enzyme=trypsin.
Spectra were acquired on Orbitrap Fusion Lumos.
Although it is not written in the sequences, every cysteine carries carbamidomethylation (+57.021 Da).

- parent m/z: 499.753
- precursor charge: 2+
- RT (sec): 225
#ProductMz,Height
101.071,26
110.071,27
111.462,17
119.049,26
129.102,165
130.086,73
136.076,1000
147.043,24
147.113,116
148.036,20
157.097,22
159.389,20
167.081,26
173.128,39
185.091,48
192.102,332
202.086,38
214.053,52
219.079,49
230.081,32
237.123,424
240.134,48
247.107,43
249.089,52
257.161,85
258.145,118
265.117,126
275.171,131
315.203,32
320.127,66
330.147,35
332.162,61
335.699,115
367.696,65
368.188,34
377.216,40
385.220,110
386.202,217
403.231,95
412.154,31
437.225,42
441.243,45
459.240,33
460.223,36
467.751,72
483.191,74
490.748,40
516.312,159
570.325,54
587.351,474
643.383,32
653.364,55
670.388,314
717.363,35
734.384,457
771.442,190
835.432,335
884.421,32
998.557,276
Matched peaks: 147.113 y1+ | 275.171 y2+ | 403.231 y3+ | 516.312 y4+ | 587.351 y5+ | 734.384 y6+ | 367.696 y6++ | 835.432 y7+ | 265.117 b2+ | 412.154 b3+ | 483.191 b4+ | 129.102 y1-H2O+ | 130.086 y1-NH3+ | 257.161 y2-H2O+ | 258.145 y2-NH3+ | 385.220 y3-H2O+ | 386.202 y3-NH3+ | 570.325 y5-NH3+ | 670.388 y6-CH4SO+ | 717.363 y6-NH3+ | 335.699 y6-CH4SO++ | 247.107 b2-H2O+ | 237.123 a2+ | 467.751 parent-CH4SO++ | 490.748 parent-H2O++ | 219.079 internal M[Oxidation]A | 249.089 internal TM[Oxidation] | 320.127 internal TM[Oxidation]A | 332.162 internal M[Oxidation]AL | 441.243 internal ALQQ | 460.223 internal M[Oxidation]ALQ | 101.071 imm(Q) | 136.076 imm(Y)
Potential peptides:
  YTM[Oxidation]ALQQK [high, 99%]
Mods: oxidation on M3; Measured neutral mass: 997.491 Da; Order not fixed by the main ion series: none